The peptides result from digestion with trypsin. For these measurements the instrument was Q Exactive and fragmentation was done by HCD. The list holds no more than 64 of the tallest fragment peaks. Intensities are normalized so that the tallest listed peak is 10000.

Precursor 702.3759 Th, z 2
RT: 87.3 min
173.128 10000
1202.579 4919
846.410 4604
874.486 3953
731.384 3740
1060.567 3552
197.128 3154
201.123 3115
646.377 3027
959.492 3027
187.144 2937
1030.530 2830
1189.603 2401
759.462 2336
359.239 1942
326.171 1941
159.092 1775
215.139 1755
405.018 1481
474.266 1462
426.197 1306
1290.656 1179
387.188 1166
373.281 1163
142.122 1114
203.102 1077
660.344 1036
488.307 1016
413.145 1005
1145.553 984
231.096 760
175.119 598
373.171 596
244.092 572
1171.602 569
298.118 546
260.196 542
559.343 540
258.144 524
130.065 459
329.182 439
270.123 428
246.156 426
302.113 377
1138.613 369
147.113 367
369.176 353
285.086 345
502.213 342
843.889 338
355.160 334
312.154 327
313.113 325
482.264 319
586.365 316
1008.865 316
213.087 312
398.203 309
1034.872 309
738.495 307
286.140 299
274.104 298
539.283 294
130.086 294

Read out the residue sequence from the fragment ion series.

Given a precursor m/z of 702.3759 and a charge of 2+, the neutral mass equals 1402.737 Da.

The y ions, taken from the C-terminus, build up from water plus a proton (19.018):
y1 147.113: +128.095 = K
y2 260.196: +113.083 = L/I
y3 373.281: +113.085 = L/I
y4 488.307: +115.026 = D
y5 559.343: +71.036 = A
y6 646.377: +87.034 = S
y7 759.462: +113.085 = L/I
y8 874.486: +115.024 = D
y9 1060.567: +186.081 = W
y10 1189.603: +129.036 = E
y11 1290.656: +101.053 = T
Delta (MH+ - last y): 113.09 = L/I

Spectrum assigned to ITEWDLSADLLK (calc. 1402.734 Da). The mass differences alone cannot distinguish L from I.

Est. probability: 99%
Identified fragments: {"147.11": "y1 +K", "260.20": "y2 +L", "373.28": "y3 +L", "488.31": "y4 +D", "559.34": "y5 +A", "646.38": "y6 +S", "759.46": "y7 +L", "874.49": "y8 +D", "1060.57": "y9 +W", "1189.60": "y10 +E", "1290.66": "y11 +T", "215.14": "b2 +IT", "130.09": "y1-NH3", "1171.60": "y10-H2O", "197.13": "b2-H2O", "326.17": "b3-H2O", "187.14": "a2", "274.10": "internal SAD", "387.19": "internal DLSA", "159.09": "immonium W"}